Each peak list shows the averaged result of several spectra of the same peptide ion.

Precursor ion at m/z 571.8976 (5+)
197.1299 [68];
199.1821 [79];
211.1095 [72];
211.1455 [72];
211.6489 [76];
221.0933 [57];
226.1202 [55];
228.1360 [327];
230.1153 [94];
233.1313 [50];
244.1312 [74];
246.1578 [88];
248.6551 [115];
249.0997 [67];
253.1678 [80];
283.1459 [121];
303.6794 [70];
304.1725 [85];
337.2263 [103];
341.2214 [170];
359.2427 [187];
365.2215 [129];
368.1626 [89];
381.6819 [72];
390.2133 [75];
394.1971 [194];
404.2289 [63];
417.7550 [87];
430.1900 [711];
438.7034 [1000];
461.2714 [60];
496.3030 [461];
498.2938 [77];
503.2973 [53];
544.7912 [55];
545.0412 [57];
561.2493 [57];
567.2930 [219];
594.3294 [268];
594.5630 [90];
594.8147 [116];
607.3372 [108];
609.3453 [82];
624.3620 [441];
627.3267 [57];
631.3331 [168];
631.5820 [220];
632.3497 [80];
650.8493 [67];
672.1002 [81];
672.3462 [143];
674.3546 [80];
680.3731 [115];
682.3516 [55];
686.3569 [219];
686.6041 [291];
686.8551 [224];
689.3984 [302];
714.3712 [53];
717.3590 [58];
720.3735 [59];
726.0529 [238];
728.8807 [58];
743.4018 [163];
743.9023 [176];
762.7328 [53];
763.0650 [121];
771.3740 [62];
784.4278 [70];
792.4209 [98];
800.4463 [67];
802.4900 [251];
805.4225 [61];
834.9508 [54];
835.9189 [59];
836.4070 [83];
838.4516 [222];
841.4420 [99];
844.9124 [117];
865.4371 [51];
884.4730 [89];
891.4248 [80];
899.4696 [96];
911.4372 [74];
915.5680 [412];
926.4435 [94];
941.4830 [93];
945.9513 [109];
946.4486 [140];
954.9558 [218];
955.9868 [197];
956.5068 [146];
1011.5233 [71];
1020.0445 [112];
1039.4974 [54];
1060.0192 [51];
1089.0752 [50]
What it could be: {"LGYFAQHQLEYLRADESPIQHLAR": "99%"}
Mods: none
Calculated mass: 2854.4515 Da
Share of listed intensity explained: 19%
Bond coverage: 13 of 23
Order taken from the database: L1-Y3, A5-Q6, Q8-L9, Y11-E16, A23-R24
Peak annotations:
mz,ion
246.1578,y2
248.6551,y4²⁺
304.1725,y5-NH3²⁺
359.2427,y3
368.1626,int. GYF
417.7550,y7²⁺
461.2714,y8²⁺
496.3030,y4
607.3372,y5-NH3
624.3620,y5
726.0529,y18³⁺
792.4209,y20³⁺
834.9508,y14²⁺
841.4420,y21³⁺
899.4696,y15²⁺
1020.0445,y17²⁺
1060.0192,b18²⁺

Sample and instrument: The sample originates from Escherichia coli. How were the ions fragmented? By HCD.